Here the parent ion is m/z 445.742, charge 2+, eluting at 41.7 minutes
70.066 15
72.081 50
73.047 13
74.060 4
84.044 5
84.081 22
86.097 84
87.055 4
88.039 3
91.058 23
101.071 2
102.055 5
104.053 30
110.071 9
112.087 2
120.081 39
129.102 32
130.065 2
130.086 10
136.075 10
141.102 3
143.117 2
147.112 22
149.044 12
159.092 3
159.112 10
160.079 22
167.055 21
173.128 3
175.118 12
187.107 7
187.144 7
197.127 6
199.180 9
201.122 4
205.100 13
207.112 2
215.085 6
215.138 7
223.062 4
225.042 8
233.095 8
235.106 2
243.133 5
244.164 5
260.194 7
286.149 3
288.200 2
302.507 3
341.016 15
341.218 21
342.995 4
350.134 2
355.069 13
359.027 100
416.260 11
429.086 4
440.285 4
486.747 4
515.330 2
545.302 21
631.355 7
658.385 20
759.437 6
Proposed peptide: MTIELQR (0.99)
Modifications: none
Elemental formula: C37H67N11O12S
Cleavages seen: 5 of 6
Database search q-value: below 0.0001
Protein's organism: Nasonia vitripennis
Measured neutral mass: 889.469 Da
Peak annotations:
86.097,imm. L/I
104.053,imm. M
545.302,y4
658.385,y5
205.100,a2
175.118,y1
416.260,y3
233.095,b2
759.437,y6
215.085,b2-H2O
84.044,imm. E-H2O
102.055,imm. E
74.060,imm. T
286.149,y2-NH3
101.071,imm. Q
112.087,imm. R-NH3

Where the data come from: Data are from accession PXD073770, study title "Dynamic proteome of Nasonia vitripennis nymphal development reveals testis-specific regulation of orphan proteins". Sample organism: Nasonia vitripennis. The proteins had been digested by trypsin. Data acquired on Q Exactive HF.